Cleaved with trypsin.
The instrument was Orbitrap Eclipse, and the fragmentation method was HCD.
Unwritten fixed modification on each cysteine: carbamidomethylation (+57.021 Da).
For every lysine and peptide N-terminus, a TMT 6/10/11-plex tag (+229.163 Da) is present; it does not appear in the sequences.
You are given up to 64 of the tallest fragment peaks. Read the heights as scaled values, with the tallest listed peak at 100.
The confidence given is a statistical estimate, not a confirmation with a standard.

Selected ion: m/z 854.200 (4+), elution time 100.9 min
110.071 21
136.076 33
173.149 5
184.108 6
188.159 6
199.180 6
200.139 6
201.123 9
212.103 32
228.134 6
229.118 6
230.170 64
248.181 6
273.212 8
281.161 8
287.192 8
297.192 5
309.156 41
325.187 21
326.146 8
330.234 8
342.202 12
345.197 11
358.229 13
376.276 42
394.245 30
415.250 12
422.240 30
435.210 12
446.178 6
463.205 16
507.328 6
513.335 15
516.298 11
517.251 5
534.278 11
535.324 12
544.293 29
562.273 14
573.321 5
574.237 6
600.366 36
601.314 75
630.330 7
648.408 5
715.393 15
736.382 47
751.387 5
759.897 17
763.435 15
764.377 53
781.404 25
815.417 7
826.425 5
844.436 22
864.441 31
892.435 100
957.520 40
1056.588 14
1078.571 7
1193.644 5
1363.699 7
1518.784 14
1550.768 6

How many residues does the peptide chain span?
Residue count: 28.

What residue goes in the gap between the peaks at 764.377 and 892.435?
The gap comes to 128.058. The residue that fits is glutamine (Q), residue mass 128.059.

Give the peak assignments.
376.276 -> y1 | 513.335 -> y2 | 600.366 -> y3 | 715.393 -> y4 | 844.436 -> y5 | 957.520 -> y6 | 1056.588 -> y7 | 1193.644 -> y8 | 1518.784 -> y12 | 759.897 -> y12++ | 287.192 -> b1 | 358.229 -> b2 | 415.250 -> b3 | 544.293 -> b4 | 601.314 -> b5 | 764.377 -> b6 | 892.435 -> b7 | 826.425 -> y5-H2O | 751.387 -> y12-NH3++ | 815.417 -> y13-NH3++ | 330.234 -> a2 | 516.298 -> a4 | 573.321 -> a5 | 736.382 -> a6 | 864.441 -> a7 | 184.108 -> int PN-CO | 200.139 -> int NI-CO | 201.123 -> int LD-CO | 212.103 -> int PN | 228.134 -> int NI | 229.118 -> int LD | 309.156 -> int PPN | 325.187 -> int PNI | 326.146 -> int PGGN | 342.202 -> int ILD | 422.240 -> int PPNI | 463.205 -> int PGGNH | 535.324 -> int PPNII | 562.273 -> int PGGNHV | 648.408 -> int PPNIIL | 110.071 -> imm H | 136.076 -> imm Y | 230.170 -> tag ion

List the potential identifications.
GAGEGYQPPNIILDIQPGGNHVIEDSHK, very strong

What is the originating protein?
Prolyl endopeptidase-like (Prepl, Q8C167), residues 668 to 695.